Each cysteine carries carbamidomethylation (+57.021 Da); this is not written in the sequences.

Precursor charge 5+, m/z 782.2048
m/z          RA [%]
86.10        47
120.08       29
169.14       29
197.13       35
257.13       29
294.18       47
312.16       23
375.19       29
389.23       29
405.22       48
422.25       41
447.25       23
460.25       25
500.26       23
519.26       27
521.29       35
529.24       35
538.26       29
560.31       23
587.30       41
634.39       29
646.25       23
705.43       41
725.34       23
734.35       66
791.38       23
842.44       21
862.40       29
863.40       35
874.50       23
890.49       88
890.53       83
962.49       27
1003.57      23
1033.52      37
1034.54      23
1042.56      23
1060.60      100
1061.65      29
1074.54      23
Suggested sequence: MDVLQFLEGIPVDENAVHVLVDNNGQGLGQALVQFK
Confidence in the match: possible, 60%
Measured neutral mass: 3905.988 Da
Interpreted peaks: 120.08: Imm-F; 257.13: int GQA; 294.18: y2; 405.22: y3-NH3; 634.39: y5; 705.43: y6; 734.35: b6; 890.49: y8; 1003.57: y9; 1033.52: b9; 1060.60: y10

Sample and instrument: Sample species: Homo sapiens. Sample details: material: induced pluripotent stem cells; strain: 32R1-P32. Enzyme used for proteolysis: trypsin. Spectra from TripleTOF 5600.